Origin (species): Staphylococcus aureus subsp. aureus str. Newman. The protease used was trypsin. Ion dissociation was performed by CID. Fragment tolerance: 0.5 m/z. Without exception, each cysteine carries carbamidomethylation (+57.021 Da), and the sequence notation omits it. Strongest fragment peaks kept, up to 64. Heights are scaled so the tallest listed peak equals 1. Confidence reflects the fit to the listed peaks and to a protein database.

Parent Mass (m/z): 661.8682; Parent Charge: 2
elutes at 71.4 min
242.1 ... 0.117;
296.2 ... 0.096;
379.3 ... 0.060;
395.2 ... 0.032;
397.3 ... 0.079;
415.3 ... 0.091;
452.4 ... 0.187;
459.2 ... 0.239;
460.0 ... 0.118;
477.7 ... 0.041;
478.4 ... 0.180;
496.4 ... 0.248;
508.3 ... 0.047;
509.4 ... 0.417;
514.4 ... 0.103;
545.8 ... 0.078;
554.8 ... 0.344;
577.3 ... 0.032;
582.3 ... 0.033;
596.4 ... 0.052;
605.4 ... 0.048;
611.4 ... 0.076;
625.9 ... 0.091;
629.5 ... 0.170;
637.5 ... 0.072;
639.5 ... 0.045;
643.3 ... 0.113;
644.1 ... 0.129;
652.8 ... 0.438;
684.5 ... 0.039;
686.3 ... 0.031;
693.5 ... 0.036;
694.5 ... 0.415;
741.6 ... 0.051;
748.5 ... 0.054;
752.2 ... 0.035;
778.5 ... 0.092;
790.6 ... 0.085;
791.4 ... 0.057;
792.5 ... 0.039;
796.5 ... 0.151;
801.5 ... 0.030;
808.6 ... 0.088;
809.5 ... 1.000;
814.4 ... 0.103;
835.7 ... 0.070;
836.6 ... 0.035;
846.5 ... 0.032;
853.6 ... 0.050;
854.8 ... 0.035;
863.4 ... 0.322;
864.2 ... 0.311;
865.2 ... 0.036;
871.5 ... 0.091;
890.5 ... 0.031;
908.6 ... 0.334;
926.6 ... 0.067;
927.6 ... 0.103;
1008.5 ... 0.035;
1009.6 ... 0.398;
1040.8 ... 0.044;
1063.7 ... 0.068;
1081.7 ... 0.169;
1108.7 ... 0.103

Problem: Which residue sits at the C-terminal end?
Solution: That is arginine (R).

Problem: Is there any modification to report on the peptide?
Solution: Yes, namely a heavy SILAC label on R13.

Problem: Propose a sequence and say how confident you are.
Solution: LTVTVDGQGPIGR[Label:13C(6)15N(4)], 99%

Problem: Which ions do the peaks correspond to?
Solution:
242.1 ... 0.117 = n/a;
296.2 ... 0.096 = b3-H2O;
379.3 ... 0.060 = n/a;
395.2 ... 0.032 = n/a;
397.3 ... 0.079 = b4-H2O;
415.3 ... 0.091 = b4;
452.4 ... 0.187 = y4;
459.2 ... 0.239 = n/a;
460.0 ... 0.118 = n/a;
477.7 ... 0.041 = n/a;
478.4 ... 0.180 = n/a;
496.4 ... 0.248 = b5-H2O;
508.3 ... 0.047 = n/a;
509.4 ... 0.417 = y5;
514.4 ... 0.103 = b5;
545.8 ... 0.078 = n/a;
554.8 ... 0.344 = y11(2+);
577.3 ... 0.032 = n/a;
582.3 ... 0.033 = n/a;
596.4 ... 0.052 = n/a;
605.4 ... 0.048 = y12(2+);
611.4 ... 0.076 = b6-H2O;
625.9 ... 0.091 = n/a;
629.5 ... 0.170 = b6;
637.5 ... 0.072 = y6;
639.5 ... 0.045 = n/a;
643.3 ... 0.113 = n/a;
644.1 ... 0.129 = n/a;
652.8 ... 0.438 = precursor-H2O(2+);
684.5 ... 0.039 = n/a;
686.3 ... 0.031 = b7;
693.5 ... 0.036 = n/a;
694.5 ... 0.415 = y7;
741.6 ... 0.051 = n/a;
748.5 ... 0.054 = n/a;
752.2 ... 0.035 = n/a;
778.5 ... 0.092 = n/a;
790.6 ... 0.085 = n/a;
791.4 ... 0.057 = n/a;
792.5 ... 0.039 = n/a;
796.5 ... 0.151 = b8-H2O;
801.5 ... 0.030 = n/a;
808.6 ... 0.088 = n/a;
809.5 ... 1.000 = y8;
814.4 ... 0.103 = b8;
835.7 ... 0.070 = n/a;
836.6 ... 0.035 = n/a;
846.5 ... 0.032 = n/a;
853.6 ... 0.050 = b9-H2O;
854.8 ... 0.035 = n/a;
863.4 ... 0.322 = n/a;
864.2 ... 0.311 = n/a;
865.2 ... 0.036 = n/a;
871.5 ... 0.091 = b9;
890.5 ... 0.031 = y9-H2O;
908.6 ... 0.334 = y9;
926.6 ... 0.067 = n/a;
927.6 ... 0.103 = n/a;
1008.5 ... 0.035 = n/a;
1009.6 ... 0.398 = y10;
1040.8 ... 0.044 = n/a;
1063.7 ... 0.068 = b11-H2O;
1081.7 ... 0.169 = b11;
1108.7 ... 0.103 = y11

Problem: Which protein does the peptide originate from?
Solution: 33 kDa chaperonin (hslO, A6QEG4), residues 64 to 76.

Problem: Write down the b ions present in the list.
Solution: b4, b5, b6, b7, b8, b9 and b11.

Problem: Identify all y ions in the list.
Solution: y4, y5, y6, y7, y8, y9, y10, y11 and y12.

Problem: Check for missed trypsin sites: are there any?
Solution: None were missed.